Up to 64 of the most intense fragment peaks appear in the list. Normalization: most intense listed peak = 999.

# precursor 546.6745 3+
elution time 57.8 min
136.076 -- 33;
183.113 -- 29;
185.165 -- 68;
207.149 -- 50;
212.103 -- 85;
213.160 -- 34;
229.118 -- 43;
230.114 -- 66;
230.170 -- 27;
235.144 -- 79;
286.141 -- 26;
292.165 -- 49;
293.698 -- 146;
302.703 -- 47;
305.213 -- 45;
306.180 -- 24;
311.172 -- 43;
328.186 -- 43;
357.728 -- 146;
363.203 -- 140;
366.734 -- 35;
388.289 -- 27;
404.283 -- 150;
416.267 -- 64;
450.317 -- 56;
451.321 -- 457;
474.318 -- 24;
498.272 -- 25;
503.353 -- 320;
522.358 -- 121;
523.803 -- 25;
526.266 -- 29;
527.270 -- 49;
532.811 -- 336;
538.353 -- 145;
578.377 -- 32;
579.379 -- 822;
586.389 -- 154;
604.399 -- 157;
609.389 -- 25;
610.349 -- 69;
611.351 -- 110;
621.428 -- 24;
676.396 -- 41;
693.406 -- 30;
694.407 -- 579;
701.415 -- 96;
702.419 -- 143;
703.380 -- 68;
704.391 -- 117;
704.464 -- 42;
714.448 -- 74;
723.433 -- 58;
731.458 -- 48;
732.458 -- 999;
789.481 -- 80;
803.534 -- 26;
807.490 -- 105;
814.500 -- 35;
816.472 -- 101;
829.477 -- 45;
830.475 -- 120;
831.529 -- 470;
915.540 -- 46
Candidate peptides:
1) [+304.2071]-VVTQVIN[+0.9840]GAK[+304.2071] [99%]
Modified residues: a TMTpro tag on the N-terminus, deamidation on N7 and a TMTpro tag on K10
Chemical formula: C61[13C]14H130N14[15N]4O21
Calculated monoisotopic mass: 1637.0009 Da
Error: +0.5 ppm
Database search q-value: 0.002
Order taken from the database: none
Annotated peaks:
| m/z | ion |
|---|---|
| 185.165 | internal VI-CO |
| 212.103 | internal TQ-H2O |
| 213.160 | internal VI |
| 229.118 | internal IN[+0.9840] |
| 230.114 | internal TQ |
| 286.141 | internal IN[+0.9840]G |
| 305.213 | intact tag |
| 328.186 | internal VIN[+0.9840] |
| 404.283 | b1 |
| 451.321 | y1 |
| 503.353 | b2 |
| 522.358 | y2 |
| 579.379 | y3 |
| 586.389 | b3-H2O |
| 604.399 | b3 |
| 676.396 | y4-H2O |
| 694.407 | y4 |
| 704.464 | a4 |
| 714.448 | b4-H2O |
| 732.458 | b4 |
| 803.534 | a5 |
| 807.490 | y5 |
| 814.500 | b5-NH3 |
| 831.529 | b5 |

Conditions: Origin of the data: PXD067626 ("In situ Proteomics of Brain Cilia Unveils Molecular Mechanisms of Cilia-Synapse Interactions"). The sample derives from Mus musculus. Experimental condition: extract: streptavidin-enriched biotinylated proteins; fraction: fraction 7. The digesting enzyme was trypsin. Fragmentation: HCD.